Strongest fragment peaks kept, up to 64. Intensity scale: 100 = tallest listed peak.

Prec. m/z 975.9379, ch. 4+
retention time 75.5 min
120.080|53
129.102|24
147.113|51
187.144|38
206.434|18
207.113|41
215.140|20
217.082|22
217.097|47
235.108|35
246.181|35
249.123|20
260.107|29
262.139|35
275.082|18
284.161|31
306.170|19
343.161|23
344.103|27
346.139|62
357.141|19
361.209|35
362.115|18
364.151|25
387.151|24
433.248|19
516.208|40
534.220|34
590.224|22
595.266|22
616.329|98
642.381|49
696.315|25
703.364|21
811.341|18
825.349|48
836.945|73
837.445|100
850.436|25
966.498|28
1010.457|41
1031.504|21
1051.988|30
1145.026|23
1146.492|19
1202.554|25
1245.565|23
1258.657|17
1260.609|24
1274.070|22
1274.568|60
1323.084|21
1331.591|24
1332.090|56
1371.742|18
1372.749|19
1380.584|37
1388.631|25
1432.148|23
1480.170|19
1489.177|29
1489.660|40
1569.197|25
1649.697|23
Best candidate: FSESTIVC[Carbamidomethyl]NSLDGSNWGQEQREDHLC[Carbamidomethyl]FSPGSEVK at M+1
Estimated confidence: 80%
Also possible: FSESTIVC[Carbamidomethyl]NSLDGSN[Deamidated]WGQEQREDHLC[Carbamidomethyl]FSPGSEVK - 5%
The 1 Da shift has two readings: isotope or deamidation.
Organism: Homo sapiens
Assigned peaks (top candidate): 616.33 [y6]; 346.14 [b3-H2O]; 1274.57 [y22^2 M+1]; 1332.09 [y23^2 M+1]; 120.08 [imm. F]; 147.11 [y1]; 217.10 [b2-H2O]; 207.11 [a2]; 1010.46 [y9]; 1380.58 [b24-NH3^2]; 246.18 [y2]; 235.11 [b2]; 534.22 [b5-H2O]; 1051.99 [y18^2]; 344.10 [int(C[Carbamidomethyl]NS-H2O)]; 364.15 [b3]; 850.44 [y8]; 1260.61 [y11]; 129.10 [y1-H2O]; 1331.59 [y23^2]; 1245.57 [y21^2]; 1145.03 [y19^2]; 1274.07 [y22^2]; 1323.08 [y23-NH3^2]; 703.36 [y7]; 1480.17 [y26-NH3^2]; 362.12 [int(C[Carbamidomethyl]NS)]

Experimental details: Sampled organism(s): Homo sapiens. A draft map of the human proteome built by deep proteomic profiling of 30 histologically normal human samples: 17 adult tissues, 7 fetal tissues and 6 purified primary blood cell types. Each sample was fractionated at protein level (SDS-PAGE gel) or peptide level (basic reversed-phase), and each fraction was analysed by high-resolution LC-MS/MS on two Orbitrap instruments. Enzyme used for proteolysis: trypsin. Fragmentation used: HCD.